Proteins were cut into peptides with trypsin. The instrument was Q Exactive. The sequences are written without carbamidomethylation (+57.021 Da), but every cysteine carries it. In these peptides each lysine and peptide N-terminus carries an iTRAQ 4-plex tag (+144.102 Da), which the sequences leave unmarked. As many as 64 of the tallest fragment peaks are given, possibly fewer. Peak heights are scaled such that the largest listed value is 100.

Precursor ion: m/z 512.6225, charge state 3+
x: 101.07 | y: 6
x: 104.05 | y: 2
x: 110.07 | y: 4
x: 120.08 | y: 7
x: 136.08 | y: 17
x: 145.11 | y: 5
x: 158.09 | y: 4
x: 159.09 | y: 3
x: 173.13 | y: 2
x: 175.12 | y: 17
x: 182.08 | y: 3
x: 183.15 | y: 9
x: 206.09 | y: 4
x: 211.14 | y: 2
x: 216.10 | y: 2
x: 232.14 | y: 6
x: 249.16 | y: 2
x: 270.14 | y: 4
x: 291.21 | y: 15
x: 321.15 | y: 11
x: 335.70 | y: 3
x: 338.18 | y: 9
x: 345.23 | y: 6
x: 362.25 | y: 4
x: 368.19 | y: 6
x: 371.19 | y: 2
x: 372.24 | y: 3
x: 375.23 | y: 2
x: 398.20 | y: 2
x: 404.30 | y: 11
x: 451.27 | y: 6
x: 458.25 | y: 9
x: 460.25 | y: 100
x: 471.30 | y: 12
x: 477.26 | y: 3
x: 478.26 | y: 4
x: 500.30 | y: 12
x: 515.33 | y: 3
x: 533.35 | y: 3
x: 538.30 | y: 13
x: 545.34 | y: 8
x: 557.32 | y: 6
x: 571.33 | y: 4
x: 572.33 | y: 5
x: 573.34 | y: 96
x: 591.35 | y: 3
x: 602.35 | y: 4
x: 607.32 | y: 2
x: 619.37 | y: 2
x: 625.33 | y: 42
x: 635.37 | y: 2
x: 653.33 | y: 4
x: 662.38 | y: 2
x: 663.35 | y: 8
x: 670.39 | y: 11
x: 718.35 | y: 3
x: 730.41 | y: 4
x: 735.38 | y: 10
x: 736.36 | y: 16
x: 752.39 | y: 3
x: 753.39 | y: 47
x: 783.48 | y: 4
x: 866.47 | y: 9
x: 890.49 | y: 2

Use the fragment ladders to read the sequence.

Precursor m/z = 512.6225, charge = 3+, neutral mass = 1534.846 Da.

y ions read from the C-terminal end; the starting point is water plus a proton (19.018):
y1 175.12: +156.10 = R
y2 338.18: +163.06 = Y
y3 451.27: +113.09 = L/I
y4 538.30: +87.03 = S
y5 625.33: +87.03 = S
y6 753.39: +128.06 = Q
y7 866.47: +113.08 = L/I
Interval from the last y ion to the full peptide (MH+): 669.38 = an unread stretch

b series, reading in from the N-terminus, initial value a proton (1.007):
b1 232.14: +231.13 = S with the terminal +144.10
b2 345.23: +113.09 = L/I
b3 460.25: +115.02 = D
b4 573.34: +113.09 = L/I
b5 670.39: +97.05 = P
b6 783.48: +113.09 = L/I

The peptide comes out as SIDLPIQSSLYR, calculated mass 1534.848 Da. Telling L from I takes more than these masses.

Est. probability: 0.99
Fragment assignments:
| m/z | ion |
|---|---|
| 460.25 | b3 |
| 573.34 | b4 |
| 753.39 | y6 |
| 625.33 | y5 |
| 136.08 | imm. Y |
| 175.12 | y1 |
| 736.36 | y6-17 |
| 538.30 | y4 |
| 670.39 | b5 |
| 321.15 | y2-17 |
| 735.38 | y6-18 |
| 338.18 | y2 |
| 183.15 | internal-LP-28 |
| 866.47 | y7 |
| 545.34 | a4 |
| 345.23 | b2 |
| 451.27 | y3 |
| 368.19 | y6-18^2 |
| 232.14 | b1 |
| 101.07 | imm. Q |
| 145.11 | tag ion |
| 158.09 | y1-17 |
| 783.48 | b6 |
| 211.14 | internal-LP |
| 607.32 | y5-18 |
| 216.10 | internal-QS |